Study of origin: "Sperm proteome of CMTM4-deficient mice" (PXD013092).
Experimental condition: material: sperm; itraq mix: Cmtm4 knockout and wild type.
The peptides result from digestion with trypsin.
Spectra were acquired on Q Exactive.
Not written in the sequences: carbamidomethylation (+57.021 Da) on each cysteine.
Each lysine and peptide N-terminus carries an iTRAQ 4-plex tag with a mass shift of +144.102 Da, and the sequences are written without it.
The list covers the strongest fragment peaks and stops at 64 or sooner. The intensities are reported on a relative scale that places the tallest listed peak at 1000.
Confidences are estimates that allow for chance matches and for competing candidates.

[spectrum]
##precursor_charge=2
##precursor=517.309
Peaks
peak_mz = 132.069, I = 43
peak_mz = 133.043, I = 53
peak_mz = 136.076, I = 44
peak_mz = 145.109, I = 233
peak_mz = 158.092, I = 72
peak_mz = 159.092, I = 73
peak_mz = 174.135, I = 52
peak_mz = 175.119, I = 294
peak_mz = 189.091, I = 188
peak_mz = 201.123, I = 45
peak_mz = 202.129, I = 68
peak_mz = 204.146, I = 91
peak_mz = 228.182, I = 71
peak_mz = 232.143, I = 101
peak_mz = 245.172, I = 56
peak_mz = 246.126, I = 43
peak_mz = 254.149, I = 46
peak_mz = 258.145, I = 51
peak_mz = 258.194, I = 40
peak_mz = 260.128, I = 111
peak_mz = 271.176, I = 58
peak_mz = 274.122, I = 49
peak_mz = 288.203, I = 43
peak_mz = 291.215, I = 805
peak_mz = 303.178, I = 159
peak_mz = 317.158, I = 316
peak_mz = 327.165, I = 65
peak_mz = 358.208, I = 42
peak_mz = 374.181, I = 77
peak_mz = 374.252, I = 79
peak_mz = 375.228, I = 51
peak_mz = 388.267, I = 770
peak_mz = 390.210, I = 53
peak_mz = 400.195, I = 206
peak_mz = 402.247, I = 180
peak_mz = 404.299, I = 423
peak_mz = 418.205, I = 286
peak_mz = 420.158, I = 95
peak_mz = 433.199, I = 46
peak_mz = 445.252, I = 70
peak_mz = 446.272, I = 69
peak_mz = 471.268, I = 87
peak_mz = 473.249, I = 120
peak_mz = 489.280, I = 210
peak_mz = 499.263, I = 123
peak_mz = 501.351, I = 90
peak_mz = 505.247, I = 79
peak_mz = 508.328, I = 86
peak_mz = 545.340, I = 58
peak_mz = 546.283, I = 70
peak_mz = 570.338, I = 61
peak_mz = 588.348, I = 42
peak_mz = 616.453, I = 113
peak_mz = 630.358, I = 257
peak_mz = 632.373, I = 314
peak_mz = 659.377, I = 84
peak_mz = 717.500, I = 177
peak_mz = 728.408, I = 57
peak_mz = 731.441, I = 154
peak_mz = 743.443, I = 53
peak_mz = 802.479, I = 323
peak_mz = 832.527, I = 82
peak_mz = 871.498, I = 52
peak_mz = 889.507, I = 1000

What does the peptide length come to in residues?
Peptide length = 9 residues.

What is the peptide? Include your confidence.
1. SAVSVASLR (prob. 99%)

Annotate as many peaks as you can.
175.119 [y1] | 288.203 [y2] | 446.272 [y4] | 545.340 [y5] | 632.373 [y6] | 731.441 [y7] | 802.479 [y8] | 232.143 [b1] | 303.178 [b2] | 402.247 [b3] | 489.280 [b4] | 588.348 [b5] | 158.092 [y1-NH3] | 271.176 [y2-NH3] | 358.208 [y3-NH3] | 471.268 [b4-H2O] | 570.338 [b5-H2O] | 728.408 [b7-H2O] | 204.146 [a1] | 374.252 [a3] | 258.145 [int. AVS] | 145.109 [tag ion]

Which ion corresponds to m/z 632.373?
That's y6 at m/z 632.373, in other words the last 6 residues (SVASLR), charge 1+.

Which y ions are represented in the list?
y1, y2, y4, y5, y6, y7 and y8.